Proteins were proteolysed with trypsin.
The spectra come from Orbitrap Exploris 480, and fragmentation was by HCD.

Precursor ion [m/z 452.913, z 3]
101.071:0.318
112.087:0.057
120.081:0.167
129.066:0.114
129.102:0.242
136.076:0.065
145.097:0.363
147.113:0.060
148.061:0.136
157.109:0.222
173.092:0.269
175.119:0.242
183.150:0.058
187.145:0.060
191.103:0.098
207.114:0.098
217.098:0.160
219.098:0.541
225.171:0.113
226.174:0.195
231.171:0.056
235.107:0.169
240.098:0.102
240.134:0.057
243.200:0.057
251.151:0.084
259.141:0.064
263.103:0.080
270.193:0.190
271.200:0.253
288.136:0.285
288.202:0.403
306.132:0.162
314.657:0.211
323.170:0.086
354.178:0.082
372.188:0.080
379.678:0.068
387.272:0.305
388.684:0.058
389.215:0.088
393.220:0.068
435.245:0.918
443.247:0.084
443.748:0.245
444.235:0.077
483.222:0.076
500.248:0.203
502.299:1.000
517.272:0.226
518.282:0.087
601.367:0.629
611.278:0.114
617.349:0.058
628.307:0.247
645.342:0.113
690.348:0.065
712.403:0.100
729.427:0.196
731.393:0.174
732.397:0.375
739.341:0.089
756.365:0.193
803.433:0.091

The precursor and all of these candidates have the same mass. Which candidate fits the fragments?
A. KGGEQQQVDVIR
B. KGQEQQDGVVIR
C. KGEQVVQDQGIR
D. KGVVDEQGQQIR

Option: A; peptide: KGGEQQQVDVIR.

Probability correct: 99%
Ions assigned: 175.119 is y1 +R | 288.202 is y2 +I | 387.272 is y3 +V | 502.299 is y4 +D | 601.367 is y5 +V | 729.427 is y6 +Q | 372.188 is b4 | 500.248 is b5 +Q | 628.307 is b6 +Q | 314.657 is b6++ | 756.365 is b7 +Q | 157.109 is y1-H2O | 270.193 is y2-H2O | 712.403 is y6-NH3 | 354.178 is b4-H2O | 483.222 is b5-NH3 | 611.278 is b6-NH3 | 739.341 is b7-NH3 | 101.071 is imm Q | 112.087 is imm R-NH3